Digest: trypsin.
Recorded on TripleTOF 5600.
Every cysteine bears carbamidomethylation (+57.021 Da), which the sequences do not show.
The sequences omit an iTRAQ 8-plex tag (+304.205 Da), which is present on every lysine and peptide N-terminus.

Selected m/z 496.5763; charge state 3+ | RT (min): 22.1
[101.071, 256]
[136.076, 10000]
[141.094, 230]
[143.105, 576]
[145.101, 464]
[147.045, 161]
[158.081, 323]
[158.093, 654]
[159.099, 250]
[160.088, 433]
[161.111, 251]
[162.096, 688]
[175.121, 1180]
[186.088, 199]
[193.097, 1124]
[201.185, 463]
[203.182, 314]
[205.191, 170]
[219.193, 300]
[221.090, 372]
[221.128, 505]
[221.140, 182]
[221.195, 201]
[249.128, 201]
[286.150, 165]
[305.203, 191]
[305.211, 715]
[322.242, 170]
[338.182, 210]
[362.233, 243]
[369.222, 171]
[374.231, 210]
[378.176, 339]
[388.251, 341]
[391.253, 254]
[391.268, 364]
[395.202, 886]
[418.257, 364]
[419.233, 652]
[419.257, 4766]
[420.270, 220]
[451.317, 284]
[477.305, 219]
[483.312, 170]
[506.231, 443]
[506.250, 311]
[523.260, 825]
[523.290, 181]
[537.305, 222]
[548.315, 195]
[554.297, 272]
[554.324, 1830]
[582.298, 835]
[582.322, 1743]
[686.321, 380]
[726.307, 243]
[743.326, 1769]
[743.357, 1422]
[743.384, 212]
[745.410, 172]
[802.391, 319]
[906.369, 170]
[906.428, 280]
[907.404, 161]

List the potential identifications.
NYYGYQGYR (99%)

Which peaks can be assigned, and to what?
175.121 → y1
338.182 → y2
395.202 → y3
523.260 → y4
686.321 → y5
743.357 → y6
906.428 → y7
419.257 → b1
582.322 → b2
802.391 → b4
158.093 → y1-NH3
378.176 → y3-NH3
506.231 → y4-NH3
726.307 → y6-NH3
391.268 → a1
554.324 → a2
186.088 → internal-QG
101.071 → Q immonium
136.076 → Y immonium
305.211 → cleaved tag

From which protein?
Uncharacterized protein (HNRNPUL2, A0ABI7YLJ9), residues 739 to 747.

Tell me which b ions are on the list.
b1, b2 and b4.

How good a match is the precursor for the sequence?
The deviation from the calculated m/z of 496.5789 is -5.2 ppm.